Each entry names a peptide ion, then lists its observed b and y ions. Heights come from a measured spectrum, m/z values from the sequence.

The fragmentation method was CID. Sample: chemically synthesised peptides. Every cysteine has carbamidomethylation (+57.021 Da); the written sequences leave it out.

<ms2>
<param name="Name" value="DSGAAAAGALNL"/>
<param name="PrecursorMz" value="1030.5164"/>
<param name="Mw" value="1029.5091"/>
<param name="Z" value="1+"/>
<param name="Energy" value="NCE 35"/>
<m_z>473.199 487.287 544.236 558.325 601.258 629.362 672.295 700.399 771.436 785.379 828.457 899.422 915.489</m_z>
<rel_int>40 40 140 180 80 120 529 70 20 999 60 569 10</rel_int>
<assignment>"b6" "y5" "b7" "y6" "b8" "y7" "b9" "y8" "y9" "b10" "y10" "b11" "y11"</assignment>
</ms2>

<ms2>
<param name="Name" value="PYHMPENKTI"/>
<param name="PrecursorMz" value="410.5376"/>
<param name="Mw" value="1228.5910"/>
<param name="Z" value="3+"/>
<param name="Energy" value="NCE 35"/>
<m_z>132.102 199.595 233.150 261.123 265.115 313.641 351.195 361.245 378.163 398.182 435.184 475.287 485.245 499.232 529.223 549.755 566.776 604.330 701.383 869.361</m_z>
<rel_int>110 30 70 30 50 20 380 110 999 460 20 70 50 270 130 290 150 30 130 20</rel_int>
<assignment>"y1" "b3 2+" "y2" "b2" "b4 2+" "b5 2+" "y6 2+" "y3" "b6 2+" "b3" "b7 2+" "y4" "y8 2+" "b8 2+" "b4" "b9 2+" "y9 2+" "y5" "y6" "b7"</assignment>
</ms2>

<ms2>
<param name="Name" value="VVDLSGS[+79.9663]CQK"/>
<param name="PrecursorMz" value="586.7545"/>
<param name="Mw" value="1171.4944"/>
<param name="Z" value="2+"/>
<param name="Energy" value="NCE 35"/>
<m_z>199.144 314.171 427.255 487.686 514.287 537.220 571.309 602.200 659.222 746.254 859.338 974.365 1026.396</m_z>
<rel_int>30 50 40 20 50 999 30 10 50 100 30 100 10</rel_int>
<assignment>"b2" "b3" "b4" "y8 2+" "b5" "y9 2+" "b6" "y4" "y5" "y6" "y7" "y8" "b9"</assignment>
</ms2>

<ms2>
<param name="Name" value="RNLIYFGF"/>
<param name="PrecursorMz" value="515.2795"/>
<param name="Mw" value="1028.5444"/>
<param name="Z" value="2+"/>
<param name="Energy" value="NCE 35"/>
<m_z>166.086 223.108 249.163 370.176 384.235 404.229 432.740 497.319 533.239 646.324 660.383 759.408 807.451 864.473</m_z>
<rel_int>300 480 10 470 70 60 440 999 569 50 619 30 669 559</rel_int>
<assignment>"y1" "y2" "b4 2+" "y3" "b3" "b6 2+" "b7 2+" "b4" "y4" "y5" "b5" "y6" "b6" "b7"</assignment>
</ms2>

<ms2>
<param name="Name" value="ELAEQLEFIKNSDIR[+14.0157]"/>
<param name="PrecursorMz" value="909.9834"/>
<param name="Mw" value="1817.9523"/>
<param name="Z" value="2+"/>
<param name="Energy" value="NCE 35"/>
<m_z>302.219 417.246 443.214 504.278 571.272 601.327 618.321 624.851 684.356 688.880 746.416 753.402 788.920 813.399 845.462 859.500 960.467 1006.568 1073.551 1135.611 1201.646 1248.695 1315.689 1376.753 1505.796 1517.748 1576.833 1630.832</m_z>
<rel_int>549 10 20 30 30 20 210 20 50 80 380 80 150 50 100 220 90 360 110 360 20 220 30 60 20 999 10 30</rel_int>
<assignment>"y2" "y3" "b4" "y4" "b5" "b10 2+" "y5" "y10 2+" "b6" "y11 2+" "y6" "y12 2+" "y13 2+" "b7" "y14 2+" "y7" "b8" "y8" "b9" "y9" "b10" "y10" "b11" "y11" "y12" "b13" "y13" "b14"</assignment>
</ms2>

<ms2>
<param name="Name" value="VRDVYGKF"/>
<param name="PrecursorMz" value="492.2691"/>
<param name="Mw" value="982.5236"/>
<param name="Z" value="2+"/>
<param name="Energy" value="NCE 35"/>
<m_z>166.086 256.177 294.181 345.682 351.203 371.204 409.730 442.735 470.272 514.266 613.334 633.336 690.357 728.361 818.452</m_z>
<rel_int>70 30 50 10 70 100 150 270 290 30 70 679 999 40 330</rel_int>
<assignment>"y1" "b2" "y2" "b6 2+" "y3" "b3" "b7 2+" "y7 2+" "b4" "y4" "y5" "b5" "b6" "y6" "b7"</assignment>
</ms2>

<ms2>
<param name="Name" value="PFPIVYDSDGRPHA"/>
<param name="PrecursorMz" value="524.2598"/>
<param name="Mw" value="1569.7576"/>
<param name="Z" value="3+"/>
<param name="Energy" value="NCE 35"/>
<m_z>245.128 269.148 370.178 480.268 509.223 537.289 558.757 615.299 663.826 672.833 737.360 739.348 741.362</m_z>
<rel_int>70 10 20 40 50 10 40 40 999 20 40 10 20</rel_int>
<assignment>"b2" "y5 2+" "y7 2+" "y4" "y9 2+" "y5" "y10 2+" "y11 2+" "y12 2+" "b12 2+" "y13 2+" "y7" "b13 2+"</assignment>
</ms2>

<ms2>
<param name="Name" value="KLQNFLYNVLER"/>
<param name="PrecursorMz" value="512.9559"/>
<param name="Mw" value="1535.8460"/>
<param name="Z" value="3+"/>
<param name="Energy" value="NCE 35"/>
<m_z>304.162 316.182 372.724 397.214 417.246 454.255 560.811 617.353 630.357 631.356 681.874 744.440 793.420</m_z>
<rel_int>166 83 333 166 666 250 999 166 250 333 166 250 250</rel_int>
<assignment>"y2" "b5 2+" "b6 2+" "y6 2+" "y3" "b7 2+" "b9 2+" "b10 2+" "y5" "b5" "b11 2+" "b6" "y6"</assignment>
</ms2>

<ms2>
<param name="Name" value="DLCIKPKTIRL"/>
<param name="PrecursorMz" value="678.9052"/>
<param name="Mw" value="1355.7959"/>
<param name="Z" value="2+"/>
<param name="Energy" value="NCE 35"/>
<m_z>229.118 288.203 364.194 389.149 401.287 428.292 478.765 484.834 502.233 535.307 564.850 613.358 621.392 630.328 727.381 855.577 968.661 1069.607 1128.692</m_z>
<rel_int>70 20 10 340 60 50 20 60 130 10 420 330 699 70 999 420 140 20 40</rel_int>
<assignment>"b2" "y2" "b6 2+" "b3" "y3" "y7 2+" "b8 2+" "y8 2+" "b4" "b9 2+" "y9 2+" "b10 2+" "y10 2+" "b5" "b6" "y7" "y8" "b9" "y9"</assignment>
</ms2>

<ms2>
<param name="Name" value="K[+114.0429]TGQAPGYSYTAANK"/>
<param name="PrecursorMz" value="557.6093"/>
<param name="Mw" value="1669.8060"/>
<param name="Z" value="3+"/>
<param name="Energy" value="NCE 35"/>
<m_z>261.156 265.140 300.659 332.193 334.174 344.193 349.185 377.696 401.214 403.230 459.227 487.733 502.743 504.278 529.273 536.259 571.777 584.275 600.310 635.807 664.318 667.341 670.318 697.363 705.836 714.841 754.384 762.857 917.448 1004.480 1071.510</m_z>
<rel_int>30 10 10 20 20 20 20 60 20 50 210 30 340 240 120 490 50 160 260 999 110 310 30 40 50 50 280 50 40 10 10</rel_int>
<assignment>"y2" "b4 2+" "b5 2+" "y3" "y6 2+" "b2" "b6 2+" "b7 2+" "b3" "y4" "b8 2+" "y9 2+" "b9 2+" "y5" "b4" "y10 2+" "y11 2+" "b10 2+" "b5" "y12 2+" "y13 2+" "y6" "b12 2+" "b6" "b13 2+" "y14 2+" "b7" "b14 2+" "b8" "b9" "y10"</assignment>
</ms2>

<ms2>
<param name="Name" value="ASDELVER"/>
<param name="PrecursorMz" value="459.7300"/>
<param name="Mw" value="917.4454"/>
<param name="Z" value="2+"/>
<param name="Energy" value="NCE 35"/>
<m_z>159.076 175.119 274.103 304.162 380.695 403.146 424.211 516.230 615.298 645.357 744.341 760.384 847.416</m_z>
<rel_int>150 120 70 400 120 999 150 849 230 240 120 749 60</rel_int>
<assignment>"b2" "y1" "b3" "y2" "y6 2+" "b4" "y7 2+" "b5" "b6" "y5" "b7" "y6" "y7"</assignment>
</ms2>